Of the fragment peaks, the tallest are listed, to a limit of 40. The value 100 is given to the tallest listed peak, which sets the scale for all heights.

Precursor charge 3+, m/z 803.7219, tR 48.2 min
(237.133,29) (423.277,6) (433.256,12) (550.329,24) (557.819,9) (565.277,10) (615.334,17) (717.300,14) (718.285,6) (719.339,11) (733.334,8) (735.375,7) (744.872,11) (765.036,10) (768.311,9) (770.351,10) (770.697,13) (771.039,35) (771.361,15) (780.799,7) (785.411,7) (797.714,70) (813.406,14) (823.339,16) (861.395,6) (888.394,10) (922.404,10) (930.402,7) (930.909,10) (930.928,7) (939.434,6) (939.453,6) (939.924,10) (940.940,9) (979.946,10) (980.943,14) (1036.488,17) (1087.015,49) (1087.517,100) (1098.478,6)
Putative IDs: {"VHTIVISVQHDEEVC[Carbamidomethyl]LDEMR": "90%"}
Modifications: carbamidomethylation on C15; Theoretical neutral mass: 2408.1464 Da; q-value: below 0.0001; Protein match: S-adenosylmethionine synthase isoform type-2 (MAT2A, P31153); Residues: 200-219; Organism: Homo sapiens; Observed mass: 2408.144 Da
Fragment ions: {"y6": 823.339, "y7": 922.404, "y16^2": 979.946, "y17^2": 1036.488, "y18^2": 1087.015, "y19^3": 770.697, "b2": 237.133, "b5": 550.329, "b10^2": 557.819, "b11^2": 615.334, "b4-H2O": 433.256, "b13-H2O^2": 735.375, "parent-H2O^3": 797.714, "y18^2+i": 1087.517}

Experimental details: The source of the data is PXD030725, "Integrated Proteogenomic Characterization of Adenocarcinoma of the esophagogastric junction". Species sampled: Homo sapiens. Recorded for this sample: material: esophagogastric junction tissue. Enzyme: trypsin. The mass spectrometer used for acquisition was autoflex.